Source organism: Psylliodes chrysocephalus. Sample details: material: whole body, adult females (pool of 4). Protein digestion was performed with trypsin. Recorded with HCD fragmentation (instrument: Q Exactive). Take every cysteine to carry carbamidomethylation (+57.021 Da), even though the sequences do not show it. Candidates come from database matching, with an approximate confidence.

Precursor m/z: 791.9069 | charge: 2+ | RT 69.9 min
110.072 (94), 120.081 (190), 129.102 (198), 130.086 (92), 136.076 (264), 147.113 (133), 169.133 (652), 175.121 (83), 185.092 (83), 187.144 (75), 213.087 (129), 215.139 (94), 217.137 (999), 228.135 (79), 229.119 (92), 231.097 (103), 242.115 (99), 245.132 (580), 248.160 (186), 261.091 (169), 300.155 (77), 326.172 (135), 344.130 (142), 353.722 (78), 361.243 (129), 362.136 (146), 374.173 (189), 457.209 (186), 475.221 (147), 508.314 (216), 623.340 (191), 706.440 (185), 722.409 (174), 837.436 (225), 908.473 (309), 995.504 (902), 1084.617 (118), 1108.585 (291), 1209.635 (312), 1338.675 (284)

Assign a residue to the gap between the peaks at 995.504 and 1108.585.
Gap of 113.081 observed, consistent with residue mass 113.084 for leucine or isoleucine (L/I).

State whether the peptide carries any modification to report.
No.

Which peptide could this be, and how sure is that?
LMETLSADVDFLTK 99%

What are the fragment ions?
217.137 a2
995.504 y9
245.132 b2
1209.635 y11
908.473 y8
1108.585 y10
1338.675 y12
837.436 y7
508.314 y4
129.102 y1-H2O
623.340 y5
120.081 Imm-F
374.173 b3
248.160 y2
457.209 b4-H2O
722.409 y6
261.091 internal ME
475.221 b4
362.136 internal MET
344.130 internal MET-H2O
147.113 y1
361.243 y3
213.087 internal ET-H2O
231.097 internal ET
215.139 internal TL
130.086 y1-NH3
187.144 internal TL-CO

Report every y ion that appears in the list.
y1, y2, y3, y4, y5, y6, y7, y8, y9, y10, y11 and y12.